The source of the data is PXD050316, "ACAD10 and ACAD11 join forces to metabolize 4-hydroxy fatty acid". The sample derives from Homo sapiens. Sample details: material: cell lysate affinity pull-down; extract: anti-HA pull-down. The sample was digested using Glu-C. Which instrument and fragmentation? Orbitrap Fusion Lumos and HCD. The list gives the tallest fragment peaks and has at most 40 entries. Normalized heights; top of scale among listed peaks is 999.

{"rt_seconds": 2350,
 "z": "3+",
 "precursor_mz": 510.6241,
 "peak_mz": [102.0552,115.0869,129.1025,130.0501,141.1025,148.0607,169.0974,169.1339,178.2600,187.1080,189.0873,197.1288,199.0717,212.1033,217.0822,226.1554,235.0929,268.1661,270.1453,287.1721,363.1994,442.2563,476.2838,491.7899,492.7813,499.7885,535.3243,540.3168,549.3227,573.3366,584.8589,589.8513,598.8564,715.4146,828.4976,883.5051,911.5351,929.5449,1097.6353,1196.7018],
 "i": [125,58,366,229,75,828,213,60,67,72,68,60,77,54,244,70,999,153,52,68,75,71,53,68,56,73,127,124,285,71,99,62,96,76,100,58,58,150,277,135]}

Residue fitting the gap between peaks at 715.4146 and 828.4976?
Spacing 113.0830 -> leucine or isoleucine (L/I), residue mass 113.0841.

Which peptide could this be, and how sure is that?
1. VPNYKLITPAVVSE, probability 99%

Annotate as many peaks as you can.
102.0552 E immonium
130.0501 y1-18
141.1025 int(PA-28)
148.0607 y1
169.0974 int(PA)
169.1339 a2
187.1080 int(VS)
197.1288 b2
212.1033 int(PN)
217.0822 y2-18
235.0929 y2
268.1661 int(PAV)
270.1453 int(TPA)
540.3168 b10-18^2
549.3227 b10^2
589.8513 b11-18^2
598.8564 b11^2
715.4146 b6
828.4976 b7
911.5351 b8-18
929.5449 b8
1097.6353 b10
1196.7018 b11